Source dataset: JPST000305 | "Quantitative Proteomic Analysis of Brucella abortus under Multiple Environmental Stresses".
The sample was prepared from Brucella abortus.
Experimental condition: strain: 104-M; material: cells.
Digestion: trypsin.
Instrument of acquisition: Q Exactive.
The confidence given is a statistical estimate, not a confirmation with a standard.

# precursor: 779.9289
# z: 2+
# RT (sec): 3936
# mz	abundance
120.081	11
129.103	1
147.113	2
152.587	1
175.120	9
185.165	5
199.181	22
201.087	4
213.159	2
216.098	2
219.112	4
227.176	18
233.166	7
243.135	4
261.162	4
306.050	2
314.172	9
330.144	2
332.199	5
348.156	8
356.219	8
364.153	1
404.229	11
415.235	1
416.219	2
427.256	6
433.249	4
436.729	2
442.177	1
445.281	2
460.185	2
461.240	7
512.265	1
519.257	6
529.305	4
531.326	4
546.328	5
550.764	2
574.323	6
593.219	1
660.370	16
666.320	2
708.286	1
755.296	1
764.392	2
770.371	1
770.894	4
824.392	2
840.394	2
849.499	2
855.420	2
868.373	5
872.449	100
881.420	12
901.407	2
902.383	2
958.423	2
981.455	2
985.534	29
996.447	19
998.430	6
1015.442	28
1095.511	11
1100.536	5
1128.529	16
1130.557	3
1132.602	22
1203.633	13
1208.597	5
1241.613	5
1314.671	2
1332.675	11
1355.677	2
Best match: ILEAFLPDEAATLR
Chance of being right: 99%
Modifications: none; Elemental formula: C71H115N17O22; Monoisotopic mass: 1557.8403 Da; Mass error: +1.9 ppm; From protein: tRNA threonylcarbamoyladenosine biosynthesis protein TsaE (BruAb1_2075, Q57AG0); Location: 9-22; Order taken from the database: P7-D8, A10-L13
Matched peaks: y8 (872.449), y9 (985.534), y10 (1132.602), a2 (199.181), b2 (227.176), y6 (660.370), y11 (1203.633), imm F (120.081), y12 (1332.675), y1 (175.120), LEA internal (314.172), EAF internal (348.156), b3 (356.219), LEAF internal (461.240), b4 (427.256), b5 (574.323), a5 (546.328), AFL internal (332.199), y5 (531.326), LE internal (243.135), EA internal (201.087), AF internal (219.112), y12-H2O (1314.671), EAF-H2O internal (330.144), y8-NH3 (855.420), y8^2+ (436.729)
Likely interfering peptide: FIGGHGNSMGGILVDGGTFDWAK (3+), giving y1 (147.113), b2 (261.162), y3 (404.229), b5 (512.265), y4 (519.257), y7 (824.392), y8 (881.420), b10 (958.423), y9 (996.447), b11 (1015.442), y10 (1095.511), b12 (1128.529), y11 (1208.597), b13 (1241.613)